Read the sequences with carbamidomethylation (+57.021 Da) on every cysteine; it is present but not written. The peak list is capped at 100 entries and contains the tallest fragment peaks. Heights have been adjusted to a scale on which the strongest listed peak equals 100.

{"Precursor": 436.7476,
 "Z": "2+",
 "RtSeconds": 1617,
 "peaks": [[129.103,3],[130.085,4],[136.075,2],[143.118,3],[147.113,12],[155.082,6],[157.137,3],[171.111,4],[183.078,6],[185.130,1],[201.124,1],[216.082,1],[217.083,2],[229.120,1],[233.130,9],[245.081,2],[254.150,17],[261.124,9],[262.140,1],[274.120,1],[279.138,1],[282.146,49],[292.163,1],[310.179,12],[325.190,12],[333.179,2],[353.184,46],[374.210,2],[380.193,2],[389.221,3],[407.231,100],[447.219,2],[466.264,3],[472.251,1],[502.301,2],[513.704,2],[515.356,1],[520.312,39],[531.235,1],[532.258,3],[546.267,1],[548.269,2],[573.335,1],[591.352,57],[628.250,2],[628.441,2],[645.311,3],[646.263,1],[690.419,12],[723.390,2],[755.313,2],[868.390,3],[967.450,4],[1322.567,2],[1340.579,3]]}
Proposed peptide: (-17.03)-QAVALPYK
Est. probability: 99%
Elemental formula: C42H65N9O11
Monoisotopic mass: 871.4804 Da
Backbone bonds with an ion: 6 of 7
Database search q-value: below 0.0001
Protein match: Mucin-2 (MUC2, Q02817)
Neutral mass: 871.481 Da
Order not shown by the fragments: Q1-A2
Explained peaks: 129.103 [y(1)-18]; 130.085 [y(1)-17]; 136.075 [Imm-Y]; 147.113 [y(1)]; 155.082 [a(2)]; 183.078 [b(2)]; 185.130 [int(AL)]; 233.130 [int(PY-28)]; 254.150 [a(3)]; 261.124 [int(PY)]; 282.146 [b(3)]; 310.179 [y(2)]; 325.190 [a(4)]; 353.184 [b(4)]; 374.210 [int(LPY)]; 389.221 [y(3)-18]; 407.231 [y(3)]; 466.264 [b(5)]; 502.301 [y(4)-18]; 520.312 [y(4)]; 591.352 [y(5)]; 690.419 [y(6)]

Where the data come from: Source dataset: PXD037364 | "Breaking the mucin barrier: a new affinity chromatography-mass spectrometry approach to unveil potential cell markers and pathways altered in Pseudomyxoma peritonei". The study's record names Homo sapiens and Trypanosoma cruzi cruzi. Mucin homogenised, Con A then albumin/IgG depletion columns, acetone precipitation, EasyPep trypsin digestion; nanoLC on TripleTOF 6600+, pooled DDA runs for spectral library, samples by SWATH DIA. Cleavage enzyme: trypsin. The spectra were recorded on TripleTOF 6600.